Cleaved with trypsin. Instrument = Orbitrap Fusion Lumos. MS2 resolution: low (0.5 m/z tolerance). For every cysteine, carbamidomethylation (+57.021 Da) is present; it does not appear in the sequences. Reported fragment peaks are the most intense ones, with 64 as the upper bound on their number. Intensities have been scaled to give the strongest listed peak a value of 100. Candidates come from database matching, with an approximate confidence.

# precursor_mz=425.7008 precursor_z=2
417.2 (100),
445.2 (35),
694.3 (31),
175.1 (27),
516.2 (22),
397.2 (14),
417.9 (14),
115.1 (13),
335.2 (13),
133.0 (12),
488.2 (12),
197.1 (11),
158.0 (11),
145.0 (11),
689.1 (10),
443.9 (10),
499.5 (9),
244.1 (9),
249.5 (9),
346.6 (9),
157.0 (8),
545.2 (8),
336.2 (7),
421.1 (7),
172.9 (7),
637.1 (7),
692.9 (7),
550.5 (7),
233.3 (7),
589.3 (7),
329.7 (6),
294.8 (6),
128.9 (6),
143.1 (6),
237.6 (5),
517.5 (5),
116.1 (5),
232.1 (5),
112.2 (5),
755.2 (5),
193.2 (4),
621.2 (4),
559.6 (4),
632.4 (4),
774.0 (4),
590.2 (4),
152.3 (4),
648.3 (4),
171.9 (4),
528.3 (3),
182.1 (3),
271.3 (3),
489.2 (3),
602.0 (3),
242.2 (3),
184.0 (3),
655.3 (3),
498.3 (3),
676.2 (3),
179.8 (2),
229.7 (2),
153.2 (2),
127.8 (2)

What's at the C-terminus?
It is arginine (R).

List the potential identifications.
RGSGSACR (0.98)

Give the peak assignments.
[(175.1, "y1"), (335.2, "y2"), (694.3, "y7"), (445.2, "b5"), (516.2, "b6"), (157.0, "y1-H2O"), (197.1, "b2-NH3"), (498.3, "b6-H2O"), (648.3, "a7")]

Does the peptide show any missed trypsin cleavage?
Cleavage was missed after R1, for a total of 1.

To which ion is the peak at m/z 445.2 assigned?
The peak at m/z 445.2 is the ion b5, which here means the first 5 residues (RGSGS), charge 1+.

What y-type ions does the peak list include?
y1, y2 and y7.